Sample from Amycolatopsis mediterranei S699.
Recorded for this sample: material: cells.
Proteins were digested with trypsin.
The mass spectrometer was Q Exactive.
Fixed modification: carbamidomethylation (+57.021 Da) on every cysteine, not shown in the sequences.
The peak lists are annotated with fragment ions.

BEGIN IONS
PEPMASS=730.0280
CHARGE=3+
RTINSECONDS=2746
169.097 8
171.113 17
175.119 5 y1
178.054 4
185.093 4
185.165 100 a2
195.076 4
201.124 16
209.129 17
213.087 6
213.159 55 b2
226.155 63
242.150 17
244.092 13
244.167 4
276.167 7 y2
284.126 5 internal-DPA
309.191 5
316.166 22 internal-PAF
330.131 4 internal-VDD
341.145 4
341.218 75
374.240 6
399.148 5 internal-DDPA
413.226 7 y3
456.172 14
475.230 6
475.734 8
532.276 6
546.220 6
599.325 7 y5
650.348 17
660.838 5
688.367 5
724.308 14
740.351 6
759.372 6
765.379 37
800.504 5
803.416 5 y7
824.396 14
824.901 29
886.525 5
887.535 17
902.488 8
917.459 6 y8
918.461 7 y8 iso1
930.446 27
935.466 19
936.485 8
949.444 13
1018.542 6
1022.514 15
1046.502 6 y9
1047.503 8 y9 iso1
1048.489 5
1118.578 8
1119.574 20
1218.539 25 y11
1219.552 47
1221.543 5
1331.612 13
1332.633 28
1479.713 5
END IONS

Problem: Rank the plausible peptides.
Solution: {"VIVDDPAFIGDENGFSVHTR": 0.99}

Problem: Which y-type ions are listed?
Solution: y1, y2, y3, y5, y7, y8, y9 and y11.